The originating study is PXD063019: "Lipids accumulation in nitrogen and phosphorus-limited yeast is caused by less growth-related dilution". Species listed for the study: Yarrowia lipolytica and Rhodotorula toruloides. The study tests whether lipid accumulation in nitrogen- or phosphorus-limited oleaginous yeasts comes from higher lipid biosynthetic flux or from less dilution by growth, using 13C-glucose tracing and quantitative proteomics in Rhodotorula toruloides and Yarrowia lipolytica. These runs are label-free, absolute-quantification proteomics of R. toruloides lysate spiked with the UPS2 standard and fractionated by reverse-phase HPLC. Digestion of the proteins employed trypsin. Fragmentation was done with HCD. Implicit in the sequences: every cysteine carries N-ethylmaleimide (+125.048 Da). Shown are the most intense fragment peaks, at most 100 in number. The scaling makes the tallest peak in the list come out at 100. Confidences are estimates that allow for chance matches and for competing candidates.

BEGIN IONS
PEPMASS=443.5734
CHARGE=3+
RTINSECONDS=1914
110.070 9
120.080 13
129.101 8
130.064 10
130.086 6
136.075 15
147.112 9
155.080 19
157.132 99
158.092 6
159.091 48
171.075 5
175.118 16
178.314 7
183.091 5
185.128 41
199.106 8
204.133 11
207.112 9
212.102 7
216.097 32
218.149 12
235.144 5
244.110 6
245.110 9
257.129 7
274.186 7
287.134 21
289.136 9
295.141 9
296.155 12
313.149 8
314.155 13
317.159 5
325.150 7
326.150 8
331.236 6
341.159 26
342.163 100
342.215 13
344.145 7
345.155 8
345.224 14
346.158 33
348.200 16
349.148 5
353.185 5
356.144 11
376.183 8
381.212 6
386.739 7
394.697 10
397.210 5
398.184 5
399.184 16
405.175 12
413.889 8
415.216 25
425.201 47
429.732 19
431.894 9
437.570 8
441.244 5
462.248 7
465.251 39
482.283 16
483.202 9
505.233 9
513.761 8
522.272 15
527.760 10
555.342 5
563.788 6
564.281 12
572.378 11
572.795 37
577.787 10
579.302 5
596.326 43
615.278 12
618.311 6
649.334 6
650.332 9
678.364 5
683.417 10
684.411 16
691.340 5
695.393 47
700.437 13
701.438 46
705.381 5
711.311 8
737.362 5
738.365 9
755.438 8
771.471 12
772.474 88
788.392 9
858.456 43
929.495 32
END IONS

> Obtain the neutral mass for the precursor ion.
Subtract 1.00728 from the m/z and multiply the result by 3: 1327.698 Da.

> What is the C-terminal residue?
R, that is, arginine.

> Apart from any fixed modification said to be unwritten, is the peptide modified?
Negative.

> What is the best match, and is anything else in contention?
1) ALTNAYVNHAVR (confidence 0.99)

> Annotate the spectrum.
175.118: y1
274.186: y2
345.224: y3
482.283: y4
596.326: y5
695.393: y6
348.200: y6++
858.456: y7
429.732: y7++
929.495: y8
465.251: y8++
522.272: y9++
572.795: y10++
185.128: b2
158.092: y1-NH3
579.302: y5-NH3
678.364: y6-NH3
513.761: y9-NH3++
563.788: y10-H2O++
564.281: y10-NH3++
157.132: a2
437.570: p-H2O+++
287.134: internal-TNA
349.148: internal-NAY
110.070: immonium H
136.075: immonium Y

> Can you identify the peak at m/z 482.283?
The peak at m/z 482.283 is assigned to y4, which represents the last 4 residues (HAVR), charge 1+.

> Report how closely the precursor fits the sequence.
Computed m/z 443.5738, giving -1.0 ppm error.

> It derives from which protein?
Pyrimidine 5-nucleotidase (FGENESH: predicted gene_11.266, A0A0K3CJQ5, Rhodotorula toruloides), residues 166 to 177; number of other genes with the same peptide: 2.

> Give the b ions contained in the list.
b2.